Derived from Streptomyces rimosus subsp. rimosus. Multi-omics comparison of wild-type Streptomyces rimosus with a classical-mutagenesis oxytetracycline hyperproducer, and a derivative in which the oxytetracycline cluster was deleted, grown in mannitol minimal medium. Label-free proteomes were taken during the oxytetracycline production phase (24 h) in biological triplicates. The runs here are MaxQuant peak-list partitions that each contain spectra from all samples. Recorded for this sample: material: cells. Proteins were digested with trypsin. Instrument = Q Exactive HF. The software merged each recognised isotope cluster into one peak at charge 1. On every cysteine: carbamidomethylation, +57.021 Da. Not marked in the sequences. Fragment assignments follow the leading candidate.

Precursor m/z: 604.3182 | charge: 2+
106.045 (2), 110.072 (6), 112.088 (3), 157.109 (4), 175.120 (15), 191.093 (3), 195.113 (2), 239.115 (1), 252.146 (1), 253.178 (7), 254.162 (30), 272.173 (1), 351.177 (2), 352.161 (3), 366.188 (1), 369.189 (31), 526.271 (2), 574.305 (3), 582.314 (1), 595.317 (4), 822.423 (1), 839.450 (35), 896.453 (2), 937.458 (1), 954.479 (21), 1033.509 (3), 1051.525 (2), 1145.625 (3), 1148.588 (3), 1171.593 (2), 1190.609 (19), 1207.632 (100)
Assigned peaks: {"110.072": "immonium H", "112.088": "immonium R-17", "157.109": "y1-18", "175.120": "y1", "254.162": "b2", "351.177": "b3-18", "352.161": "b3-17", "366.188": "y3-17", "369.189": "b3", "526.271": "y10^2+", "595.317": "p-18^2+", "822.423": "y8-17", "839.450": "y8", "896.453": "b9", "937.458": "y9-17", "954.479": "y9", "1033.509": "b10", "1051.525": "y10", "1207.632": "p"}
Candidate: RPN(+0.98)GQTAVAHR, probability 0.99
Modified residues: deamidation on N3
Calculated mass: 1206.6218 Da
Explained intensity: 85%
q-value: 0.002
Protein: Mycothiol-dependent maleylpyruvate isomerase metal-binding domain-containing protein (SRIMR7_30865, A0ABY3Z9X1)
Protein positions: 154-164
Stretches of unproven order: G4-A9